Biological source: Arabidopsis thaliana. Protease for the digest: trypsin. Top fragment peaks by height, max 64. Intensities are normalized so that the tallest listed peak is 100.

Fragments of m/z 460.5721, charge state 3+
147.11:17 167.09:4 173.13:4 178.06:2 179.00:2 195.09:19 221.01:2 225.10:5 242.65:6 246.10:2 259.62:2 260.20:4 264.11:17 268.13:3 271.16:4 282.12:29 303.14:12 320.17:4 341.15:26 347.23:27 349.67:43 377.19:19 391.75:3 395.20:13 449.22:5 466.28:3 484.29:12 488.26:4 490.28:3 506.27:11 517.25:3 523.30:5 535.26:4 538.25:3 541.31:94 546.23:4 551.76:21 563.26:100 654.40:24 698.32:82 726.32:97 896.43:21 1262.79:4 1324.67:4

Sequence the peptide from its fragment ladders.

The 3+ precursor at m/z 460.5721 corresponds to a neutral mass of 1378.694 Da.

Stepping through the y ions from the C-terminus, beginning from water plus a proton (19.018):
y1 147.11: +128.09 = K
y2 260.20: +113.09 = L/I
y3 347.23: +87.03 = S
y4 484.29: +137.06 = H
y5 541.31: +57.02 = G
y6 654.40: +113.09 = L/I
Gap between the last y ion and the whole peptide (MH+): 725.30 = unidentified residues

b ions read from the N-terminal end; the starting point is a proton (1.007):
b2 320.17: +319.16 = a gap that fits R + Y (order open)
b3 449.22: +129.05 = E
b4 563.26: +114.04 = N
b5 726.32: +163.06 = Y
b7 896.43: +170.11 = a gap that fits A + V, or G + L/I (order open)

Combined: (319.16 Da)ENYLGHSLK. These steps give only the mass of each gap. L is written for L/I.

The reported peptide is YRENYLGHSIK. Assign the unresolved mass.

The gap of 319.16 is YR, calculated 319.164.
Calculated mass 1378.699 Da; observed 1378.694 Da.

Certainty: very high, 99%
Labelled peaks:
- b4, 563.26
- b5, 726.32
- y5, 541.31
- a5, 698.32
- int(GHS), 282.12
- y3, 347.23
- y6, 654.40
- b7, 896.43
- b9-H2O 2+, 551.76
- int(GH), 195.09
- int(GHS-H2O), 264.11
- y1, 147.11
- int(LGHS), 395.20
- y4, 484.29
- b2-NH3, 303.14
- y4 2+, 242.65
- int(HS), 225.10
- b3, 449.22
- y5-H2O, 523.30
- b2, 320.17
- a4, 535.26
- int(GH-CO), 167.09
- b4-NH3, 546.23
- y2, 260.20
- y5 2+, 271.16
- b8 2+, 517.25
- y4-H2O, 466.28